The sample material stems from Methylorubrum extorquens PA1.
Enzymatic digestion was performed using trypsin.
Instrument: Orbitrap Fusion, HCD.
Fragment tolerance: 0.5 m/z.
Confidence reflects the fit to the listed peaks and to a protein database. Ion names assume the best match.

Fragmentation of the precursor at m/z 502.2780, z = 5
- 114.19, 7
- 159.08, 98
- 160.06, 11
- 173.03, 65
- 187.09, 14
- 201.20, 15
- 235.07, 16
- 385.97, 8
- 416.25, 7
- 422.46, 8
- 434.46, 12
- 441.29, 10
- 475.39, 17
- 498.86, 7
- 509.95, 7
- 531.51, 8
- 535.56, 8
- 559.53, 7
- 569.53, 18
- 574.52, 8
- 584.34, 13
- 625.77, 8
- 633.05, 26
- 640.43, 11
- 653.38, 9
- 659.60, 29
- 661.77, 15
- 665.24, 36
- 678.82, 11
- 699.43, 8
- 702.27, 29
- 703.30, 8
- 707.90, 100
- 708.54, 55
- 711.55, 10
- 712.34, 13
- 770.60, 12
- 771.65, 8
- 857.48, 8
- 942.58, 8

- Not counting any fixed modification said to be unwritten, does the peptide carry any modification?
  The answer is no.

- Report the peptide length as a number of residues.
  Length: 24 residues.

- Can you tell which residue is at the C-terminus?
  K, that is, lysine.

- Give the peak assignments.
  416.25 → y3 +IRK
770.60 → y6 +PQE
385.97 → y6(2+)
942.58 → y8 +AT
584.34 → y10(2+) +PK
633.05 → y11(2+) +P
441.29 → y12(3+) +G
712.34 → y13(2+) +T
678.82 → y19(3+)
707.90 → y20(3+) +S
187.09 → b2 +SV
531.51 → b6
159.08 → a2
857.48 → a9
661.77 → y12(2+) or b14-H2O(2+)
498.86 → precursor-H2O(5+)
771.65 → y6+i

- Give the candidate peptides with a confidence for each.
  1. SVSLSGRPTAETGPPKATPQEIRK - 99%

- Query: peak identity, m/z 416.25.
  Assignment for m/z 416.25: y3, i.e. the last 3 residues (IRK), charge 1+.

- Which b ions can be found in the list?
  b2 and b6.

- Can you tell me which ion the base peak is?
  At m/z 707.90: y20(3+), corresponding to the last 20 residues (SGRPTAETGPPKATPQEIRK), charge 3+.